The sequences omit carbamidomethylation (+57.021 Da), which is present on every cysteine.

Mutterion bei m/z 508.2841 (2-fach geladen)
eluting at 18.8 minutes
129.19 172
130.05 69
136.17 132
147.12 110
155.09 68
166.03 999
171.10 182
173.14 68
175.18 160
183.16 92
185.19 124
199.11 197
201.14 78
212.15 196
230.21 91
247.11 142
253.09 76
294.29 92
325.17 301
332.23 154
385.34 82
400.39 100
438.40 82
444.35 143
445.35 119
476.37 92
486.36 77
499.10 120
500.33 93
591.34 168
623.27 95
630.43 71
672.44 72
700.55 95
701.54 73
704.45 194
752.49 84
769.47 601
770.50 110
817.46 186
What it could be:
1. VM[+15.9949]PNIINAK, probability 99%
Mods: oxidation on M2; Chemical formula: C44H78N12O13S; Monoisotopic mass: 1014.5532 Da; Precursor error: +0.4 ppm; Share of listed intensity explained: 26%; Bonds covered: 4 of 8; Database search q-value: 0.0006; Protein: Flagellum-specific ATP synthase (fliI, P57178); Residues: 388-396; Observed mass: 1014.554 Da
Assigned peaks:
y1 147.12
y3 332.23
y6 672.44
y7 769.47
y7(2+) 385.34
b2 247.11
y1-H2O 129.19
y2-NH3 201.14
y7-NH3 752.49
y7 isotope 770.50

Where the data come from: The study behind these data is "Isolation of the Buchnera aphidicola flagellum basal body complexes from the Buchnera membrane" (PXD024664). The biological source of the sample is Buchnera aphidicola str. APS (Acyrthosiphon pisum). Conditions of this sample: strain: APS (symbiont of Acyrthosiphon pisum); material: Buchnera cells isolated from pea aphids; host: Acyrthosiphon pisum line LSR1, 4th instar. Enzyme: trypsin. The instrument was Orbitrap Fusion. Fragment masses are of low resolution, good to about 0.5 m/z.